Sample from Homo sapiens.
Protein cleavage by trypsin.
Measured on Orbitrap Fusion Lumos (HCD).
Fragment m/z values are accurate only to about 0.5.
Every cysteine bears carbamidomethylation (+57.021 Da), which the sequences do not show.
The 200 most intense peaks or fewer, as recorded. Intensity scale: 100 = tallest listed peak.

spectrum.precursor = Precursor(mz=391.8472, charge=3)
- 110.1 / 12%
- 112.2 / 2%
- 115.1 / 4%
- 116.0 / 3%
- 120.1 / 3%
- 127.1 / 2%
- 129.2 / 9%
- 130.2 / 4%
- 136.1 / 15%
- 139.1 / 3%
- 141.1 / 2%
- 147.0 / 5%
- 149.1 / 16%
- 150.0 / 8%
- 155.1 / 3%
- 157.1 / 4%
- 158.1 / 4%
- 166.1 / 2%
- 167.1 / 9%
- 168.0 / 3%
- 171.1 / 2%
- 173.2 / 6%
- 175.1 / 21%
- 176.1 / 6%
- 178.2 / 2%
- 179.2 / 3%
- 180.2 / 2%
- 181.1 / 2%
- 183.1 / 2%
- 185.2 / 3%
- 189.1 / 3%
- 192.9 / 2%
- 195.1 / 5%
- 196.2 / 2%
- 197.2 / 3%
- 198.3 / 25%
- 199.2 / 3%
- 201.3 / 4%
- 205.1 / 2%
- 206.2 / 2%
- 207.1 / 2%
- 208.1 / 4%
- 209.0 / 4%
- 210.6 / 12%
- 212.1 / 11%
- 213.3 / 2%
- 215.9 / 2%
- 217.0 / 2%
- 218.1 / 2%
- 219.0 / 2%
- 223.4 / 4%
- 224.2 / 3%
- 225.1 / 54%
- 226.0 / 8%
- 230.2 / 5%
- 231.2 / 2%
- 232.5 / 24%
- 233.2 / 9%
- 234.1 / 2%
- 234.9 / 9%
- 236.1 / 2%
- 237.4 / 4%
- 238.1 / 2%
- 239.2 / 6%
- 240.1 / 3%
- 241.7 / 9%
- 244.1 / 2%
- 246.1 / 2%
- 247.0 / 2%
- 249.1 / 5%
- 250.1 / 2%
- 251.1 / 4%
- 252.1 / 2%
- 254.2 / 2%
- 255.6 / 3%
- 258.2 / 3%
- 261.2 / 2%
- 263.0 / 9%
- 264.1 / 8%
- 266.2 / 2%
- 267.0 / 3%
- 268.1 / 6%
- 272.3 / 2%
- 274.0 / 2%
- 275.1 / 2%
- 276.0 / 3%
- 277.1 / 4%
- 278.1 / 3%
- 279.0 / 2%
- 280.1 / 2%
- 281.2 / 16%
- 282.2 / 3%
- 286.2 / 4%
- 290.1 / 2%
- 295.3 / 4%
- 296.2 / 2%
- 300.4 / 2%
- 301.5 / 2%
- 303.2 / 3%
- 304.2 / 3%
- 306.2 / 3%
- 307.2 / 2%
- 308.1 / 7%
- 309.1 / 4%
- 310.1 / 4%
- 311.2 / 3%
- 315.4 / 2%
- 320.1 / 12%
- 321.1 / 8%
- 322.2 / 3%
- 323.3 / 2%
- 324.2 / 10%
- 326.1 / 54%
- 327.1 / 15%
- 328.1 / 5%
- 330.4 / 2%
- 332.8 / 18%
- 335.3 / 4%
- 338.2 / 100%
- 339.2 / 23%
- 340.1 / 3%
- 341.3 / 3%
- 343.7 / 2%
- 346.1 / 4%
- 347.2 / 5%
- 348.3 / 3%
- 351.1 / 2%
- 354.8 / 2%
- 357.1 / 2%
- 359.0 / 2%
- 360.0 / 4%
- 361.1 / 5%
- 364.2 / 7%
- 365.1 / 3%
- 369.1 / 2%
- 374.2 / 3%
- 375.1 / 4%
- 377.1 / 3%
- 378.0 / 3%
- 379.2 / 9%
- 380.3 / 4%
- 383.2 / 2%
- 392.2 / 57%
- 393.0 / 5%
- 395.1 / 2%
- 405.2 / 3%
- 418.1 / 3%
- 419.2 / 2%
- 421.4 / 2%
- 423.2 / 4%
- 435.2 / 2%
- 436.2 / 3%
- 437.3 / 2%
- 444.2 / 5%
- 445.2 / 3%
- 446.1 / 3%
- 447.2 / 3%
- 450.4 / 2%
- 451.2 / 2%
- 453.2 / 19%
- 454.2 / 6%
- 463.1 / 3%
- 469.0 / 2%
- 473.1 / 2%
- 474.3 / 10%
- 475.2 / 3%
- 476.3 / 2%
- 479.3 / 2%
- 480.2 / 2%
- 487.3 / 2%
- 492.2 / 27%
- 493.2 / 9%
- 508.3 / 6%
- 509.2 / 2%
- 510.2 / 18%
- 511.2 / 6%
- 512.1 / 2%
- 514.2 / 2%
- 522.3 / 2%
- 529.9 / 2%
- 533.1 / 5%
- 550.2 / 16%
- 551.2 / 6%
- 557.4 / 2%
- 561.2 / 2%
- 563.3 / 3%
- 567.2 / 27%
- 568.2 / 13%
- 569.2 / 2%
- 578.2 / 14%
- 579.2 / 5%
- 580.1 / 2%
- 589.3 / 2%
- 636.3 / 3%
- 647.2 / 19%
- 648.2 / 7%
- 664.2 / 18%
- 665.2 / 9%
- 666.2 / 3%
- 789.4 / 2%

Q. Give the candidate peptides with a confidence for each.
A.
1. SHTPSPNDYR	very strong, 99%

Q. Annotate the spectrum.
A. Imm-H (110.1), Imm-Y (136.1), y1 (175.1), b4^2 (212.1), b2 (225.1), y2-18 (320.1), b3 (326.1), y5^2 (332.8), y2 (338.2), b4 (423.2), y3 (453.2), y3 13C (454.2), b5-18 (492.2), b5-18 13C (493.2), b5 (510.2), b5 13C (511.2), y4-17 (550.2), y4-17 13C (551.2), y4 (567.2), y4 13C (568.2), y5-17 (647.2), y5-17 13C (648.2), y5 (664.2), y5 13C (665.2)